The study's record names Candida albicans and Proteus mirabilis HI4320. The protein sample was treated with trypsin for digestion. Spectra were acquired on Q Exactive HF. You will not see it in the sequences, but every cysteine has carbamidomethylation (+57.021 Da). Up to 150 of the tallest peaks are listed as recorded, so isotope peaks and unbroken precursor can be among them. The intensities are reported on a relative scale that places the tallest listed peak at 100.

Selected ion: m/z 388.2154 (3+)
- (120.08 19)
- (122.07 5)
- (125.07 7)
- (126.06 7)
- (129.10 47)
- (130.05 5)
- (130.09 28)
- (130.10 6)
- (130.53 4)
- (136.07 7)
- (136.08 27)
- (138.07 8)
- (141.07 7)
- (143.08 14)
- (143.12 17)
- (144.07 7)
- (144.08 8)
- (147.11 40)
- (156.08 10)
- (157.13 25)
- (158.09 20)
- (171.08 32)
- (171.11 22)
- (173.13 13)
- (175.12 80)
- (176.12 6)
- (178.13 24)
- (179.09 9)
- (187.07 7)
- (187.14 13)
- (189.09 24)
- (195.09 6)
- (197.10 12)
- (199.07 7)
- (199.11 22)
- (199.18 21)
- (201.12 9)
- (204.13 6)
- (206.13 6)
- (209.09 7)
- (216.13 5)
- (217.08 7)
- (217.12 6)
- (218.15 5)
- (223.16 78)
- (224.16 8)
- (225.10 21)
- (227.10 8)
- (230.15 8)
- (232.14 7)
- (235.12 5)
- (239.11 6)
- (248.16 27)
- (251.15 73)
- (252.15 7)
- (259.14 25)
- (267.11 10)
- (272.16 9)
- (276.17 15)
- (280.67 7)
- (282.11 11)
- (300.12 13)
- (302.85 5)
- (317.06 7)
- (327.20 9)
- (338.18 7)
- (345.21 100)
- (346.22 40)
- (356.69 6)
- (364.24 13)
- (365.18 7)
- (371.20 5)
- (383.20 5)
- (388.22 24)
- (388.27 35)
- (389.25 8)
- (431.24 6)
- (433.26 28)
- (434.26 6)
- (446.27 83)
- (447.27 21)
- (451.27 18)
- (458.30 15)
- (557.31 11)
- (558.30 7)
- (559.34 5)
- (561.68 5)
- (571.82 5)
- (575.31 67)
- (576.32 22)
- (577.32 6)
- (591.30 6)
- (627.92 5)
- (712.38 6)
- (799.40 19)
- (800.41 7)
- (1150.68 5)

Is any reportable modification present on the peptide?
None.

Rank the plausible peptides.
1. HLISHEGLTR, 99%

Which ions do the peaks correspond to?
y1-NH3 (158.09) | y1 (175.12) | y1 isotope (176.12) | a2 (223.16) | a2 isotope (224.16) | b2 (251.15) | b2 isotope (252.15) | y2-NH3 (259.14) | GLT internal (272.16) | y2 (276.17) | ISH internal (338.18) | y6(2+) (356.69) | b3 (364.24) | b4-H2O (433.26) | b4-H2O isotope (434.26) | y4 (446.27) | y4 isotope (447.27) | b4 (451.27) | y5-H2O (557.31) | y5-NH3 (558.30) | y5 (575.31) | y5 isotope (576.32) | y5 2nd isotope (577.32) | y6 (712.38) | y7 (799.40) | y7 isotope (800.41)

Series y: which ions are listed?
y1, y2, y4, y5, y6 and y7.

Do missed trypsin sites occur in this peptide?
Missed cleavages: none.

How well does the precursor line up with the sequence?
The m/z calculates to 388.2158, so the error is -0.9 ppm.